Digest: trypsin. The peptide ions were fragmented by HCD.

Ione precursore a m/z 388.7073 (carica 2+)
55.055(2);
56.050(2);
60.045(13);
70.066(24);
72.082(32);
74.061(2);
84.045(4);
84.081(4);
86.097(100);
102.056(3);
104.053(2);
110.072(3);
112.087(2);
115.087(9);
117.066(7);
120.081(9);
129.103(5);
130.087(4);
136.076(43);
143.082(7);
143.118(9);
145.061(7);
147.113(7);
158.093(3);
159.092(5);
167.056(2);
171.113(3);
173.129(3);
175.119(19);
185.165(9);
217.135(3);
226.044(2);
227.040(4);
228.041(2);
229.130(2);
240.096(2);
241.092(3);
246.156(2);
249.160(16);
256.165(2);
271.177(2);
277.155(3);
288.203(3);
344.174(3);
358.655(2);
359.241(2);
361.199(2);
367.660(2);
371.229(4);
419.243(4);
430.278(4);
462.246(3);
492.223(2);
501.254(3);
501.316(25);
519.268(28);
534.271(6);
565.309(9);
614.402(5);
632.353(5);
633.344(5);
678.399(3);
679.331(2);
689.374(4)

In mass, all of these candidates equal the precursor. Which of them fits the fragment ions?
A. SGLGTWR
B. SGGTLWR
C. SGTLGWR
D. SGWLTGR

Chosen: A (SGLGTWR). Count the b and y ions that match: 7 for A, 5 for B, 5 for C and 4 for D.

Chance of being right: 99%
Fragment annotation: 86.097 immonium L/I; 519.268 y(4); 175.119 y(1); 60.045 a(1); 145.061 b(2); 117.066 a(2); 159.092 immonium W; 632.353 y(5); 689.374 y(6); 158.093 y(1)-NH3; 462.246 y(3); 501.254 y(4)-H2O; 344.174 y(2)-NH3; 74.061 immonium T; 112.087 immonium R-NH3; 361.199 y(2)